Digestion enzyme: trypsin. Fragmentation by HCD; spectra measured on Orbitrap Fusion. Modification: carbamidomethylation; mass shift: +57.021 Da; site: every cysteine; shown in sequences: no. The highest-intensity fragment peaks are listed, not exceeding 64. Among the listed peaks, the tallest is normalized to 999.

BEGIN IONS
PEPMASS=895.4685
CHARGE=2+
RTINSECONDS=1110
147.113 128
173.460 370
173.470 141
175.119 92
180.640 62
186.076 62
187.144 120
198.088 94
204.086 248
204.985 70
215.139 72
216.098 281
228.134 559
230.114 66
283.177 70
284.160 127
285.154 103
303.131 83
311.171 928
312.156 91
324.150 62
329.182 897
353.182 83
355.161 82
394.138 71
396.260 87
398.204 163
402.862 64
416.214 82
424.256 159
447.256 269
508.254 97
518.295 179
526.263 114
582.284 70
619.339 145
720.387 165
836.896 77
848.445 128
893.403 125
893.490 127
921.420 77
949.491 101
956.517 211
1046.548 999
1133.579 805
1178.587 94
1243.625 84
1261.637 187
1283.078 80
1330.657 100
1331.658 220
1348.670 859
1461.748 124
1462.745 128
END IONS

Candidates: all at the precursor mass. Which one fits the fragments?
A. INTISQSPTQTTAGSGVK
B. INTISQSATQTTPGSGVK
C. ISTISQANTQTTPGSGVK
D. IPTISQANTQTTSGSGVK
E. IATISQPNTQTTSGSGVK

Chosen: A (INTISQSPTQTTAGSGVK). b and y ions matched in the spectrum: 14 for A, 9 for B, 2 for C, 2 for D and 2 for E.

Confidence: 0.99
Assignments:
y11	1046.548
b3-H2O	311.171
b3	329.182
y14	1348.670
y12	1133.579
b2	228.134
NT internal	216.098
y5	447.256
y13	1261.637
y6	518.295
y8	720.387
b4-H2O	424.256
y7	619.339
y15 iso1	1462.745
y9	848.445
y1	147.113
y15	1461.748
TI-CO internal	187.144
y10	949.491
y14-H2O	1330.657
NT-H2O internal	198.088
b3-NH3	312.156
y13-H2O	1243.625
SQS internal	303.131
y9-NH3^2	416.214
TI internal	215.139
TQ internal	230.114